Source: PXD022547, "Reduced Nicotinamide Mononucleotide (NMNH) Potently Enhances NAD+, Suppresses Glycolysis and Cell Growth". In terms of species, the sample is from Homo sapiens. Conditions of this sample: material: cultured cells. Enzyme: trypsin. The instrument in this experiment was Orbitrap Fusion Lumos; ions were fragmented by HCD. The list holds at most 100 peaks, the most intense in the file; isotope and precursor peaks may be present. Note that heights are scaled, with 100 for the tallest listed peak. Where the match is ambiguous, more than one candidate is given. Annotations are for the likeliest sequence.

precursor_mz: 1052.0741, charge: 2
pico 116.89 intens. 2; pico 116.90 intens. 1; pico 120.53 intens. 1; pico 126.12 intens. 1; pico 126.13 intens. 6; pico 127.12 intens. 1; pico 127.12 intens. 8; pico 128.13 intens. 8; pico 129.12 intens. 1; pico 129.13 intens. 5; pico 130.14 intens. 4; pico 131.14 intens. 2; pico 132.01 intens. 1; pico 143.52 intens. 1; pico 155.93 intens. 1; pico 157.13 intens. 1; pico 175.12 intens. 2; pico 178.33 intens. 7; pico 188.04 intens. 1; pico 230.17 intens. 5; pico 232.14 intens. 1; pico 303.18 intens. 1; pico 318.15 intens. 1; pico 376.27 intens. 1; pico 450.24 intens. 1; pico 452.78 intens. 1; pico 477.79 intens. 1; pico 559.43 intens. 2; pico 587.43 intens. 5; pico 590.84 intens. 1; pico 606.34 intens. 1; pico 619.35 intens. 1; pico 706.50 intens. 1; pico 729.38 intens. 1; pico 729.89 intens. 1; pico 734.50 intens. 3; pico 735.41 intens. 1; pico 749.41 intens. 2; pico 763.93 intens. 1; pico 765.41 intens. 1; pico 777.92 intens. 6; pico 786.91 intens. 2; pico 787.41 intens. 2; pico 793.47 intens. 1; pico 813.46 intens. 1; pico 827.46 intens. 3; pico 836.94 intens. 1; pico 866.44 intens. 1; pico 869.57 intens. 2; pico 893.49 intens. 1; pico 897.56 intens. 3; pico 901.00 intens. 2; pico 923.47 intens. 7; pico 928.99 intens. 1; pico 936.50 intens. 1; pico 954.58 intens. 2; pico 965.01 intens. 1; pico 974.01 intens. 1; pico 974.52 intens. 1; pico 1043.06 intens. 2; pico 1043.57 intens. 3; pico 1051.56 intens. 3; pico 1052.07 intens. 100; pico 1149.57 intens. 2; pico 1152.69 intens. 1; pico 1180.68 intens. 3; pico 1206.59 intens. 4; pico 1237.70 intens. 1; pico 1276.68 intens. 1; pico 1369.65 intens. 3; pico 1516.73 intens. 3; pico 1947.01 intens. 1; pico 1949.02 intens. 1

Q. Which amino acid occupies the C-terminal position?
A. Arginine, R.

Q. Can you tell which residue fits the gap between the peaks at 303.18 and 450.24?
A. The step is 147.06; phenylalanine (F) has residue mass 147.07 and matches it.

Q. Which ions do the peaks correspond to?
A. y1 at 175.12 | y2 at 232.14 | y3 at 303.18 | y4 at 450.24 | y6 at 606.34 | y8 at 866.44 | y9 at 923.47 | y11 at 1149.57 | y12 at 1206.59 | y13 at 1369.65 | y14 at 1516.73 | b1 at 587.43 | b2 at 734.50 | b3 at 897.56 | b4 at 954.58 | b6 at 1180.68 | b7 at 1237.70 | b7(2+) at 619.35 | b9(2+) at 749.41 | b10(2+) at 777.92 | b11(2+) at 827.46 | b12(2+) at 901.00 | b13(2+) at 936.50 | b14(2+) at 965.01 | a1 at 559.43 | a2 at 706.50 | a3 at 869.57 | a6 at 1152.69 | parent-18(2+) at 1043.06 | parent-17(2+) at 1043.57 | parent(2+) at 1052.07 | int. YGP at 318.15 | tag ion at 230.17 | reporter at 126.12 | reporter at 126.13 | reporter at 127.12 | reporter at 128.13 | reporter at 129.13 | reporter at 130.14 | reporter at 131.14

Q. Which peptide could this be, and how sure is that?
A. (+229.16)-K(+229.16)FYGPEGPYGVFAGR
How sure: 0.99
Also possible: none

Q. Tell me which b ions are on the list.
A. b1, b2, b3, b4, b6, b7, b9, b10, b11, b12, b13 and b14.

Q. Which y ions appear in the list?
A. y1, y2, y3, y4, y6, y8, y9, y11, y12, y13 and y14.

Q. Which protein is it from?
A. Membrane-associated progesterone receptor component 1 (PGRMC1, O00264), residues 105 to 119.